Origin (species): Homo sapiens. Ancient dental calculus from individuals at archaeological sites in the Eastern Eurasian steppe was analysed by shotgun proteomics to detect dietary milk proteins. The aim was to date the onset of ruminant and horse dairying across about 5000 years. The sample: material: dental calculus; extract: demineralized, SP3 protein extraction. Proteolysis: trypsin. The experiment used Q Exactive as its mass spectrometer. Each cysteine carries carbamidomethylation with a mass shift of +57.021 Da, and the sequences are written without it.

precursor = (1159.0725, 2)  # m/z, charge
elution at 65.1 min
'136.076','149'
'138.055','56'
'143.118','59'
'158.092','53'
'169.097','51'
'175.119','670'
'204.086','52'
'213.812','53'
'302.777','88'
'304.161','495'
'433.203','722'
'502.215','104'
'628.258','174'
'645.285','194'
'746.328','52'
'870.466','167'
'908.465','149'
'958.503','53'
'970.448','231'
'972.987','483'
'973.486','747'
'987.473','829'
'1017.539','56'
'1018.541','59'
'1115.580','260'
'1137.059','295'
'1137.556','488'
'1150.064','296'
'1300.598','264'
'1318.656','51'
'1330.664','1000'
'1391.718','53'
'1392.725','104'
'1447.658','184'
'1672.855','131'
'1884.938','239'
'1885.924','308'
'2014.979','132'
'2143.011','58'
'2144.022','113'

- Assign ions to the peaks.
  y1 (175.119), y2 (304.161), y3 (433.203), y5 (645.285), y6 (746.328), y8 (987.473), y11 (1300.598), y12 (1447.658), y15^2 (908.465), y16^2 (972.987), b5 (502.215), b8 (870.466), b9 (1017.539), b12 (1330.664), b15 (1672.855), b17 (1884.938), b19 (2143.011), y1-17 (158.092), y5-17 (628.258), y8-17 (970.448), a2 (143.118), precursor-18^2 (1150.064), y16^2+i (973.486), b9+i (1018.541), b19+i (2144.022)

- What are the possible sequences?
  AVSN(deam)EIVRFPTDQLTPDQ(deam)ER [0.98]